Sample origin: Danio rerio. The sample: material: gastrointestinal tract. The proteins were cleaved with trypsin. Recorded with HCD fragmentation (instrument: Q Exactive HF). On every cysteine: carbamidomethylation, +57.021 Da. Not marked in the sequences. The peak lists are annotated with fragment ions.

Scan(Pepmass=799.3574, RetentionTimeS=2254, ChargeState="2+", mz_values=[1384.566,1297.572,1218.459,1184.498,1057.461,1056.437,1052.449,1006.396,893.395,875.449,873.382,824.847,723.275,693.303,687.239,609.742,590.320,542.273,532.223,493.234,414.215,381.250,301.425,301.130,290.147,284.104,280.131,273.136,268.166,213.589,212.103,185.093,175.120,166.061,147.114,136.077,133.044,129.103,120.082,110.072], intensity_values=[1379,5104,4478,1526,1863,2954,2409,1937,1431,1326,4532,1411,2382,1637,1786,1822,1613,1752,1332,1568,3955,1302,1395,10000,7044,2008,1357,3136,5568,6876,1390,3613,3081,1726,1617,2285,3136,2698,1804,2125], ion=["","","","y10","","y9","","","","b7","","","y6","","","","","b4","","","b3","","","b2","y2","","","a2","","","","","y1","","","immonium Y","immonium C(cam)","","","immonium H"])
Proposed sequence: YHLQYGIGTCN[+0.9840]DR (99%)
PTMs: deamidation on N11 | Molecular formula: C68H100N20O23S | Calculated monoisotopic mass: 1596.6991 Da | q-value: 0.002 | Source protein: Intelectin-1 isoform X1 (itln1, A0AC58JFF1) | Precursor neutral mass: 1596.700 Da